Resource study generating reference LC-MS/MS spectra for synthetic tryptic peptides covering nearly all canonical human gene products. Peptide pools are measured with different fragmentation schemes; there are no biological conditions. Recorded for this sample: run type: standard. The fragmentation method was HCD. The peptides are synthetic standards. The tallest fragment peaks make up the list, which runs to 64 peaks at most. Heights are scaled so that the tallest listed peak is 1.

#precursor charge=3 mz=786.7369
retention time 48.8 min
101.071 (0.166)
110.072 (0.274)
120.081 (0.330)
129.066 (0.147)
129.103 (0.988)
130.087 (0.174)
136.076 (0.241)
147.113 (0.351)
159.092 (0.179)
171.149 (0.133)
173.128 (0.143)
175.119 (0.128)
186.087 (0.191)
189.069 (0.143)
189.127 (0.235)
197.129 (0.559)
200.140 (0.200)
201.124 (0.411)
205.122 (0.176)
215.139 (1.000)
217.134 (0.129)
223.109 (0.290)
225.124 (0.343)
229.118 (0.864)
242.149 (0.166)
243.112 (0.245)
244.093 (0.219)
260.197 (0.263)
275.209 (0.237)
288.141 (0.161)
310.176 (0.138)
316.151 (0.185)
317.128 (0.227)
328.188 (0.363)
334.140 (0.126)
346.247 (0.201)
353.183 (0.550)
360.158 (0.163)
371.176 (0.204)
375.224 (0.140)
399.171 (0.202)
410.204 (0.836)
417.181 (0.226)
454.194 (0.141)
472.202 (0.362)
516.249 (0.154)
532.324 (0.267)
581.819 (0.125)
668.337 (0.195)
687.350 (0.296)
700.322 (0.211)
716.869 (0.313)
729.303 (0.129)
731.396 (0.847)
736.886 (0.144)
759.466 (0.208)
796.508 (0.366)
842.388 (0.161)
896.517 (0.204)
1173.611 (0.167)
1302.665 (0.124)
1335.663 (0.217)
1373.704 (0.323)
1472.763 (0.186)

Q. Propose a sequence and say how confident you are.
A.
* ELQGMVEVVAENYHNIWAKK | 0.99

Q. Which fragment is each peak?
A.
215.14  a2
129.10  y1-H2O
410.20  b4-H2O
353.18  b3-H2O
328.19  int VEV
147.11  y1
225.12  b2-H2O
1373.70  y11
687.35  y11^2+
110.07  imm H
532.32  y4
136.08  imm Y
275.21  y2
317.13  int QGM
417.18  int GMVE
759.47  y6
896.52  y7
346.25  y3
1472.76  y12
159.09  imm W
130.09  y1-NH3
1173.61  y9
101.07  imm Q
360.16  int MVE
288.14  int GMV
736.89  y12^2+
310.18  int VEV-H2O
1302.67  y10

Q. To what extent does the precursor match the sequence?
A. Calculation gives m/z 786.7352, hence an error of +2.1 ppm.

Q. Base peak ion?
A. m/z 215.139 is due to a2, that is, the first 2 residues (EL), charge 1+, minus CO.

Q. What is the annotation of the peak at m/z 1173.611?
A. m/z 1173.611 is y9: the last 9 residues (NYHNIWAKK), charge 1+.